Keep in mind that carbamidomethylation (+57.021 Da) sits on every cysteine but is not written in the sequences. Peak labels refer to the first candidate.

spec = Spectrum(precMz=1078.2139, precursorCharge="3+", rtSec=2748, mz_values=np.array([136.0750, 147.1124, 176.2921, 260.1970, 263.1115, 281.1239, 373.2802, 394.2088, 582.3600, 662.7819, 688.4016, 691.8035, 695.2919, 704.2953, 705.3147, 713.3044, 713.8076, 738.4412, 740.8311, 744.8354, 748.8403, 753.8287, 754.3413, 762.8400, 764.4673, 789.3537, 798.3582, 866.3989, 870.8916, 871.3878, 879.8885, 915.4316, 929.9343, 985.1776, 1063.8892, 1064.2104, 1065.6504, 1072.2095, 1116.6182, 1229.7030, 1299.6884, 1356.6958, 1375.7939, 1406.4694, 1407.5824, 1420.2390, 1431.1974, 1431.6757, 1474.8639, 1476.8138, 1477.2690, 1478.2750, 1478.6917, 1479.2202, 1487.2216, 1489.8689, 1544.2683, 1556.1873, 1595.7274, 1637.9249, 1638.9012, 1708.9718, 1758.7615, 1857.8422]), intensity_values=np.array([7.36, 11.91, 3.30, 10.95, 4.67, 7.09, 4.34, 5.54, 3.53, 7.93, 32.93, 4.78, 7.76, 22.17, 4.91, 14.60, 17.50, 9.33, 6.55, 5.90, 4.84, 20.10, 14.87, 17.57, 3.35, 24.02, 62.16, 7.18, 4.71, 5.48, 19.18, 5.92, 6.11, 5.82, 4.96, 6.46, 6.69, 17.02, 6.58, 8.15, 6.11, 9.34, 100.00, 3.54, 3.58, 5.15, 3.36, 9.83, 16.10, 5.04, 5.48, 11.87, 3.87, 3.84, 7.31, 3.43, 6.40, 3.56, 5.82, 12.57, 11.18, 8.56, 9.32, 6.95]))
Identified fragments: 147.11 is y1; 260.20 is y2; 373.28 is y3; 582.36 is y10(2+); 1375.79 is y12; 688.40 is y12(2+); 1474.86 is y13; 1637.92 is y14; 1708.97 is y15; 281.12 is b2; 394.21 is b3; 662.78 is b11(2+); 713.30 is b12(2+); 762.84 is b13(2+); 798.36 is b14(2+); 1758.76 is b15; 879.89 is b15(2+); 1857.84 is b16; 1487.22 is b26(2+); 263.11 is b2-H2O; 1407.58 is b12-H2O; 704.30 is b12-H2O(2+); 753.83 is b13-H2O(2+); 789.35 is b14-H2O(2+); 870.89 is b15-H2O(2+); 1072.21 is precursor-H2O(3+); 136.08 is Y immonium; 713.81 is b12(2+) iso1; 871.39 is b15-H2O(2+) iso1
Assignment: (+42.01)-THIQDNHDGTYTVAYVPDVTGRYTILIK
Assignment confidence: fairly high
PTMs: acetylation on the N-terminus
Theoretical neutral mass: 3231.6200 Da
Mass error: -0.1 ppm
Intensity explained: 69%
From protein: Filamin-A (FLNA, P21333)
Precursor neutral mass: 3231.620 Da
Residues the ladder does not order: T1-H2, Q4-Y11, P17-D18, V19-I25

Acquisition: Sample species: Homo sapiens. Digestion was done with trypsin. The method of fragmentation was HCD.